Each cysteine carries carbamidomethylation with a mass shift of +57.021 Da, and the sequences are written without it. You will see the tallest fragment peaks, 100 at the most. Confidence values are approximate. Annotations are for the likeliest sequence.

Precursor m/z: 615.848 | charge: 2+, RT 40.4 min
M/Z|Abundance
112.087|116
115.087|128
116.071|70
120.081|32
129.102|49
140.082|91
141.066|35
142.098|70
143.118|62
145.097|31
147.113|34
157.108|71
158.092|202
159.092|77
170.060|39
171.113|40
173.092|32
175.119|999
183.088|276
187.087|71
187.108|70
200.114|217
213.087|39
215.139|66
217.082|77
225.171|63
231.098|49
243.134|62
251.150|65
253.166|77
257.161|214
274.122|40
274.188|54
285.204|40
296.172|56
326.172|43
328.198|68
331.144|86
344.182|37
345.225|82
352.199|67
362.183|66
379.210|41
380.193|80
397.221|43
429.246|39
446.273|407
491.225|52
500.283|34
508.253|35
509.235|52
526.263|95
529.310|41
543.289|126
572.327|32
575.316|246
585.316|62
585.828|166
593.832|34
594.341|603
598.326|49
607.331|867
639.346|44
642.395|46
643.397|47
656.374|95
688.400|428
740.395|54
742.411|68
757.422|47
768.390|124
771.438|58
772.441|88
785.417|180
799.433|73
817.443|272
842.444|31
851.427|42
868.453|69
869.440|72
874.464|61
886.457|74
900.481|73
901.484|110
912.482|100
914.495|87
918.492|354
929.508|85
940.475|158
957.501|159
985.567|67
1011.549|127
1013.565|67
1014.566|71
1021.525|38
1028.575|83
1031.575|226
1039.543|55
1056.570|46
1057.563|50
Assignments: y1 +R = 175.119 | y2 +V = 274.188 | y3 +A = 345.225 | y4 +T = 446.273 | y5 +E = 575.316 | y6 +L = 688.400 | y7 +E = 817.443 | y8 +T = 918.492 | y9 +L = 1031.575 | b1 +(carb)-R = 200.114 | b4 +LTE = 543.289 | b5 +L = 656.374 | b6 +E = 785.417 | b7 +T = 886.457 | b8 +A = 957.501 | b9 +V = 1056.570 | y1-H2O = 157.108 | y1-NH3 = 158.092 | y2-NH3 = 257.161 | y3-NH3 = 328.198 | y4-NH3 = 429.246 | y7-H2O = 799.433 | y8-H2O = 900.481 | y9-H2O = 1013.565 | b2-NH3 = 296.172 | b3-NH3 = 397.221 | b4-NH3 = 526.263 | b5-NH3 = 639.346 | b6-NH3 = 768.390 | b7-H2O = 868.453 | b7-NH3 = 869.440 | b8-NH3 = 940.475 | b9-NH3 = 1039.543 | a2 = 285.204 | a6 = 757.422 | a8 = 929.508 | a9 = 1028.575 | prec-NH3 2+ = 607.331 | int. AV-CO = 143.118 | int. TA-CO = 145.097 | int. AV = 171.113 | int. TA = 173.092 | int. TE-H2O = 213.087 | int. LT = 215.139 | int. TE = 231.098 | int. EL = 243.134 | int. LTE-H2O = 326.172 | int. LTE = 344.182 | imm R-NH3 = 112.087 | y9-H2O 13C = 1014.566
Suggested sequence: (carb)-RLTELETAVR
Match probability: 99%
Alternatives: none found
Chemical formula: C51H91N17O18
Explained intensity: 65%
Bond coverage: 9 of 9
Protein: Dynactin subunit 2 (DCTN2, Q13561)
Location: 230-239
Precursor neutral mass: 1229.681 Da
Residues the ladder does not order: none

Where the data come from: In terms of species, the sample is from Homo sapiens. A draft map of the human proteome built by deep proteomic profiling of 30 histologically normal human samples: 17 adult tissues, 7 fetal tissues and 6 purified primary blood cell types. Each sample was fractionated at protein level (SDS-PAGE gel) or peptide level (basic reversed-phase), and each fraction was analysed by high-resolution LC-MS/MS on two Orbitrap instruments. Sample details: clinical group: histologically normal; time: adult; material: CD4+ T cells; extract: basic reversed-phase peptide fractionation; method: basic reversed-phase fractionation, LTQ Orbitrap Velos; fraction: 14. Digestion: trypsin. For these spectra the fragmentation method was HCD.